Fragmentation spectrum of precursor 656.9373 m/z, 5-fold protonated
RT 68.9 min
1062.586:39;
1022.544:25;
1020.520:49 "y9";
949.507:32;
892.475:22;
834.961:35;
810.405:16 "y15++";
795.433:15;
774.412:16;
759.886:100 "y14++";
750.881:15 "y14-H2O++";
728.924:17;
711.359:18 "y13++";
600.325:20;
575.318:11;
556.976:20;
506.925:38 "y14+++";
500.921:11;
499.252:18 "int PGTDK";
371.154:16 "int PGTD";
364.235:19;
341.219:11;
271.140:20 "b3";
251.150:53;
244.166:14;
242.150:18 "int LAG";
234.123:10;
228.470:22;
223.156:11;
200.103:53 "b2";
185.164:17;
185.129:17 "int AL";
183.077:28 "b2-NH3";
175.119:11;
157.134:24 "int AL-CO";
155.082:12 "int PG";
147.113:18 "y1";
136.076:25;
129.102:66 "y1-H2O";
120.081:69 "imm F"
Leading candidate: AQALEDLAGFKELFQTPGTDKPTTDEKTTK - 0.60 / another sequence or form - 0.40
Observed mass: 3279.650 Da

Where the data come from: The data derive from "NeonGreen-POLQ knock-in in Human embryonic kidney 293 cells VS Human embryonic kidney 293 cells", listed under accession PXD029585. The sample material stems from Homo sapiens. Recorded for this sample: strain: HEK-293T; material: nuclear extract; extract: mNeonGreen-Trap immunoprecipitation. Enzyme used for proteolysis: trypsin. Acquisition: HCD on Orbitrap Exploris 480.